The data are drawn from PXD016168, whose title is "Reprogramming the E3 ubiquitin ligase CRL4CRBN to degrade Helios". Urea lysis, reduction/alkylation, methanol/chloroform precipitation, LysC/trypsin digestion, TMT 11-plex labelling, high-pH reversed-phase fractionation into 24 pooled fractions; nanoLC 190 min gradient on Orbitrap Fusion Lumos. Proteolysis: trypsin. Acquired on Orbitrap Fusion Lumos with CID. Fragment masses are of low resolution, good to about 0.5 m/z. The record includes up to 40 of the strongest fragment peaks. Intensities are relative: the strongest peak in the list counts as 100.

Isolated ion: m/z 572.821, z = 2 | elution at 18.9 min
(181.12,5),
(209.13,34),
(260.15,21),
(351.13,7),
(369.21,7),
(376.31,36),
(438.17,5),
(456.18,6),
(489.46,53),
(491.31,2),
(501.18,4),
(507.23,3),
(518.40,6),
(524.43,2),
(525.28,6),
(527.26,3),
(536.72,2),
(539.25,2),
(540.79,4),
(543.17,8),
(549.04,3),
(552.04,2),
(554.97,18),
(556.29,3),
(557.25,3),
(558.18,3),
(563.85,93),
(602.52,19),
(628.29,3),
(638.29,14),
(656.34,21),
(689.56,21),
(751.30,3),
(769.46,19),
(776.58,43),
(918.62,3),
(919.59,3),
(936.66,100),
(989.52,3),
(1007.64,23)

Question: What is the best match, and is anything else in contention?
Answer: HAC[+57.0215]SSIIK[+229.1629]
Certainty: 99%

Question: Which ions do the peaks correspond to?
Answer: y1 (376.31) | y2 (489.46) | y3 (602.52) | y4 (689.56) | y5 (776.58) | y6 (936.66) | y7 (1007.64) | b2 (209.13) | b3 (369.21) | b4 (456.18) | b5 (543.17) | b6 (656.34) | b7 (769.46) | y6-H2O (918.62) | y6-NH3 (919.59) | b3-H2O (351.13) | b4-H2O (438.17) | b5-H2O (525.28) | b6-H2O (638.29) | a2 (181.12) | a6 (628.29) | precursor-H2O(2+) (563.85)

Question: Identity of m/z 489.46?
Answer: It is y2 at m/z 489.46: the last 2 residues (IK), charge 1+.

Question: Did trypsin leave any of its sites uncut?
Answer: There are none.

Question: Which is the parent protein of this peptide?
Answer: Exportin-5 (XPO5, Q9HAV4), residues 603 to 610.

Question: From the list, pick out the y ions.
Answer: y1, y2, y3, y4, y5, y6 and y7.